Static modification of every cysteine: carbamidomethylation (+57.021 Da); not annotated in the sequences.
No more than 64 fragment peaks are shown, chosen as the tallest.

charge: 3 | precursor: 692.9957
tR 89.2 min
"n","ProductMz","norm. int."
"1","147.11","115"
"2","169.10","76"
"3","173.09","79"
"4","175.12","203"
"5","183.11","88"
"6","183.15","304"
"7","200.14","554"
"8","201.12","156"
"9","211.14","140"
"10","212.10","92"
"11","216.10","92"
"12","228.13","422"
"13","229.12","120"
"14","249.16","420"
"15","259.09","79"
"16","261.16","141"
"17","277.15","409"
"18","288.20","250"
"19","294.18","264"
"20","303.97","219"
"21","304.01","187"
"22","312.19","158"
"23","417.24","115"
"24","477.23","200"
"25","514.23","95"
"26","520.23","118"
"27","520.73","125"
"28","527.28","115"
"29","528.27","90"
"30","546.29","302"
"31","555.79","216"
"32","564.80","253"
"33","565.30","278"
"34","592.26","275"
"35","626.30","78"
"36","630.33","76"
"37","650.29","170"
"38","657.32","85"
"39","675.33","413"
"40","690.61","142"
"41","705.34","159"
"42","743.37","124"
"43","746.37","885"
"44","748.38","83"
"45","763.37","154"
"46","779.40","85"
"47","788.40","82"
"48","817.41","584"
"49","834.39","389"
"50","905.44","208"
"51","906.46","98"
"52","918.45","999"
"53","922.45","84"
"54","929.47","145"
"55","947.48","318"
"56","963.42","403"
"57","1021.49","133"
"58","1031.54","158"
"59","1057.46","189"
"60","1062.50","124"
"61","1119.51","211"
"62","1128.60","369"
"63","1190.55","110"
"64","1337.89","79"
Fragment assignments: y1 +K (147.11) | y2 +N (261.16) | y4 +SE (477.23) | y5 +D (592.26) | y6 +L (705.34) | y7 +E (834.39) | y8 +E (963.42) | y9 +V (1062.50) | y10 +G (1119.51) | y11 +A (1190.55) | b2 +NI (228.13) | b5 +ADL (527.28) | a2 (200.14)
Ranked matches:
  NIADLMTQAGVEELDSENK (confident, 99%)
Modified residues: none; Chemical formula: C85H141N23O35S; Calculated monoisotopic mass: 2075.9681 Da; Protein: Heat shock factor-binding protein 1 (HSBP1, Q3ZC22); Protein positions: 51-69; Observed mass: 2075.965 Da; Order taken from the database: N1-I2, A3-L5, M6-Q8, S16-E17

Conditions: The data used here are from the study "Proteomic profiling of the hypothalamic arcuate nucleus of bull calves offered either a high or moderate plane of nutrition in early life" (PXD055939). organism=Bos taurus. Tissue homogenised with beads, protein extracted and digested with the PreOmics iST kit; peptides in 3% acetonitrile/0.1% formic acid analysed by label-free nanoLC-MS/MS on an M-Class UPLC coupled to a Q Exactive HF-X; MaxQuant/Andromeda search. Recorded for this sample: material: hypothalamic arcuate nucleus. Protein digestion was performed with trypsin. The peptide ions were fragmented by HCD.